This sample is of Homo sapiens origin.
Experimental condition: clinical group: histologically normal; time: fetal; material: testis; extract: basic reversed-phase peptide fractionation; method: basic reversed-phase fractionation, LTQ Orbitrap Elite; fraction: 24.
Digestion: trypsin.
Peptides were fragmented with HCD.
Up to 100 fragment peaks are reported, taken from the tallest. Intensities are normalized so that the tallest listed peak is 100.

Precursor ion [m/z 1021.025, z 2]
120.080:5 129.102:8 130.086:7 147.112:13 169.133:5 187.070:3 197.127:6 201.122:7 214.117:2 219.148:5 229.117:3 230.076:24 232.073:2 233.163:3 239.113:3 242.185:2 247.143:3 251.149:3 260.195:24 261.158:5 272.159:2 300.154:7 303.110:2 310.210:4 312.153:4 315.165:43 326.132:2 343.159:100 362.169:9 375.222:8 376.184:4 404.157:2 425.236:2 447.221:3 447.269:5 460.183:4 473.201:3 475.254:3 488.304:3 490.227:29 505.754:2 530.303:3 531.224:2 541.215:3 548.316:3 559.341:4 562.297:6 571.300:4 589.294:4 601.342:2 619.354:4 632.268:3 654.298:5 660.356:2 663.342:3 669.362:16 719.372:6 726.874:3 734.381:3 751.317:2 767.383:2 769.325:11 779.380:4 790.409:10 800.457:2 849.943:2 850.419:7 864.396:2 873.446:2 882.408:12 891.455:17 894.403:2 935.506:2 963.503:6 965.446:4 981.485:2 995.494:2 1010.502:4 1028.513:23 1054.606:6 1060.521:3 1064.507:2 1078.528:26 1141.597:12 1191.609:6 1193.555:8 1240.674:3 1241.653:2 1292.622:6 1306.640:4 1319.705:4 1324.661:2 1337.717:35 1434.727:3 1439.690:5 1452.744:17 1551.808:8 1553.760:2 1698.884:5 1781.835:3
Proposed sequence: (carb)-ADIFVDPVLHTAC(cam)ALDIK
How sure: 0.99
Elemental formula: C91H145N23O28S
Theoretical neutral mass: 2040.0350 Da
Matched intensity: 77%
Cleavages seen: 16 of 17
Neutral mass: 2040.035 Da
Order taken from the database: A1-D2
Fragment matches: 120.080 imm(F); 129.102 y1-18; 130.086 y1-17; 147.112 y1; 169.133 int(PV-28); 197.127 int(PV); 201.122 int(DI-28); 219.148 int(FV-28); 229.117 int(DI); 230.076 b2; 232.073 int(AC(cam)); 233.163 int(IF-28); 239.113 int(HT); 242.185 y2-18; 247.143 int(FV); 251.149 int(LH); 260.195 y2; 261.158 int(IF); 300.154 int(ALD); 303.110 int(AC(cam)A); 310.210 int(PVL); 312.153 int(VDP); 315.165 a3; 343.159 b3; 362.169 int(FVD); 375.222 y3; 376.184 int(DIF); 404.157 int(TAC(cam)A); 425.236 int(DPVL); 447.269 int(PVLH); 460.183 int(C(cam)ALD); 475.254 int(DIFV); 488.304 y4; 490.227 b4; 505.754 y9-18^2; 548.316 int(PVLHT); 559.341 y5; 562.297 y10-18^2; 571.300 y10^2; 589.294 b5; 619.354 int(PVLHTA); 660.356 y12-18^2; 669.362 y12^2; 719.372 y6; 726.874 y13^2; 790.409 y7; 849.943 y15^2; 873.446 y8-18; 891.455 y8; 1010.502 y9-18; 1028.513 y9; 1141.597 y10; 1240.674 y11; 1319.705 y12-18; 1337.717 y12; 1434.727 y13-18; 1452.744 y13; 1551.808 y14; 1698.884 y15; 1781.835 b16